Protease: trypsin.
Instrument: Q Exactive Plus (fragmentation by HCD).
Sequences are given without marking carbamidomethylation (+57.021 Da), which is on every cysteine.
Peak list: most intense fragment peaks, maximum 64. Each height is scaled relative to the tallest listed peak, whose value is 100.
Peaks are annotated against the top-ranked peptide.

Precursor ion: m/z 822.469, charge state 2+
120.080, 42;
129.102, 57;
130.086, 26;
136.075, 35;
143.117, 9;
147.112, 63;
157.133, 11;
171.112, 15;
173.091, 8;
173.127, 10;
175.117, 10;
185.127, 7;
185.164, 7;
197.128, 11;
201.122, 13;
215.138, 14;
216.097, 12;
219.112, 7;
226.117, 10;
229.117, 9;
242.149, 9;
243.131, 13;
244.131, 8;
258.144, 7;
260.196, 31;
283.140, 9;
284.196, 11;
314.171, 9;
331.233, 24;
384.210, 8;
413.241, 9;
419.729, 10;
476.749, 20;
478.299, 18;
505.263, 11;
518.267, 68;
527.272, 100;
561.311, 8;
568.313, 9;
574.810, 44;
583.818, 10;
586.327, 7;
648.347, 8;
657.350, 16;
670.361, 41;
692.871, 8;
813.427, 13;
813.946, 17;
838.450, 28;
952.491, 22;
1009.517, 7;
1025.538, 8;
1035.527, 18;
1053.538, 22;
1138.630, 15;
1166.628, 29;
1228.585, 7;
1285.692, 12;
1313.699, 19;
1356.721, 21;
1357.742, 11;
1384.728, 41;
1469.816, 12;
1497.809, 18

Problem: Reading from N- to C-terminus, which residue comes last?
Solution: Lysine (K)

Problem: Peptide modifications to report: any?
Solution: No, none.

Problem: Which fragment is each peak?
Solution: 147.112 = y1 | 260.196 = y2 | 331.233 = y3 | 478.299 = y4 | 670.361 = b6 | 384.210 = b7(2+) | 838.450 = b8 | 419.729 = b8(2+) | 952.491 = b9 | 476.749 = b9(2+) | 1053.538 = b10 | 527.272 = b10(2+) | 1166.628 = b11 | 583.818 = b11(2+) | 1313.699 = b12 | 657.350 = b12(2+) | 1384.728 = b13 | 692.871 = b13(2+) | 1497.809 = b14 | 129.102 = y1-H2O | 130.086 = y1-NH3 | 586.327 = y11-H2O(2+) | 1469.816 = y14-H2O | 1035.527 = b10-H2O | 518.267 = b10-H2O(2+) | 574.810 = b11-H2O(2+) | 648.347 = b12-H2O(2+) | 1025.538 = a10 | 1138.630 = a11 | 1285.692 = a12 | 813.946 = prec-NH3(2+) | 143.117 = AV-CO internal | 157.133 = AI-CO internal | 171.112 = AV internal | 173.127 = VT-CO internal | 185.127 = AI internal | 197.128 = TL-H2O internal | 201.122 = VT internal | 215.138 = TL internal | 216.097 = TN internal | 219.112 = FA internal | 283.140 = NPA internal | 120.080 = F immonium

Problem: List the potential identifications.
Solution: RQAVTNPANTLFAIK
Estimated confidence: 0.90

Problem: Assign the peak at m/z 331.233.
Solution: m/z 331.233 is y3: the last 3 residues (AIK), charge 1+.

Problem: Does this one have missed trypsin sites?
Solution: Missed cleavages: 1; C-terminal to R1.

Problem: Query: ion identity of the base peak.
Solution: m/z 527.272, ion b10(2+), the first 10 residues (RQAVTNPANT), charge 2+.